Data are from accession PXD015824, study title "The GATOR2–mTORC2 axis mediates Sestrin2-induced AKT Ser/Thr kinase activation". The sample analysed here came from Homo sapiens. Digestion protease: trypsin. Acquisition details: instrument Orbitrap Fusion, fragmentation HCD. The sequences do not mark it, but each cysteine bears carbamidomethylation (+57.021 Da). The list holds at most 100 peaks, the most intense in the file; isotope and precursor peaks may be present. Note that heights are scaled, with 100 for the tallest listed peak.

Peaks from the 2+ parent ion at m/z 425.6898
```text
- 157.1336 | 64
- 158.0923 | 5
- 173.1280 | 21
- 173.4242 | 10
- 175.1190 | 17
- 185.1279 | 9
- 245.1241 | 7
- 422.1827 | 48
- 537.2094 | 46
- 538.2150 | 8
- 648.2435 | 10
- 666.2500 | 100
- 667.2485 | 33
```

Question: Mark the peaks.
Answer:
a2+: 157.1336
y1-NH3+: 158.0923
y1+: 175.1190
b2+: 185.1279
y2-NH3+: 245.1241
y3+: 422.1827
y4+: 537.2094
y4+ M+1: 538.2150
y5-H2O+: 648.2435
y5+: 666.2500
y5+ M+1: 667.2485

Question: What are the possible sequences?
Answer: ALEDCSR - 99%

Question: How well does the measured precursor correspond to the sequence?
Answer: Calc. m/z 425.6898, error 0.0 ppm.